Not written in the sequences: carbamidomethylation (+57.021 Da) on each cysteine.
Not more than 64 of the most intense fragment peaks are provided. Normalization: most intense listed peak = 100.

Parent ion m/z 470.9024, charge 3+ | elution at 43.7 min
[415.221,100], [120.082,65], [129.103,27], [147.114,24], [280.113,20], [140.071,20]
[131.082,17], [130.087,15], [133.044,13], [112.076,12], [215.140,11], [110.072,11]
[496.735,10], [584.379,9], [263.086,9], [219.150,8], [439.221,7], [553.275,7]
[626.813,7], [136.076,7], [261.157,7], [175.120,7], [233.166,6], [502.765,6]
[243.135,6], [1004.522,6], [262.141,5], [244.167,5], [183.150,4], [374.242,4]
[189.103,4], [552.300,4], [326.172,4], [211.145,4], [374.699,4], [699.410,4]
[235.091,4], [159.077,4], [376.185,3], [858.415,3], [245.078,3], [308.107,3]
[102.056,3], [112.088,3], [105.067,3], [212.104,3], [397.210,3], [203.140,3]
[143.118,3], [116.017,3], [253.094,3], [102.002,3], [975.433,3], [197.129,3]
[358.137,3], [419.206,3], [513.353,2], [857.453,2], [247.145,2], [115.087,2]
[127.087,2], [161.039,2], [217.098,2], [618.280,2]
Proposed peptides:
1. CFVFDRPINDK, probability 0.99
Modified residues: only the fixed ones
Precursor mass error: +6.5 ppm
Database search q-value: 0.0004
Residues whose order the peaks leave open: C1-F2, D5-I8
Ion assignments: 112.088 = immonium R-NH3, 120.082 = immonium F, 129.103 = y(1)-H2O, 130.087 = y(1)-NH3, 133.044 = a(1), 147.114 = y(1), 262.141 = y(2), 280.113 = a(2), 308.107 = b(2), 376.185 = y(3), 419.206 = int(FDR), 502.765 = y(8)²⁺, 552.300 = y(9)²⁺, 857.453 = y(7), 1004.522 = y(8)

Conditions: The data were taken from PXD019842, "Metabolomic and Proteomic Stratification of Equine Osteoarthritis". Taxon: Equus caballus. The sample: material: synovial fluid; extract: ProteoMiner depleted. The enzyme used for digestion was trypsin. The spectra were recorded on Q Exactive.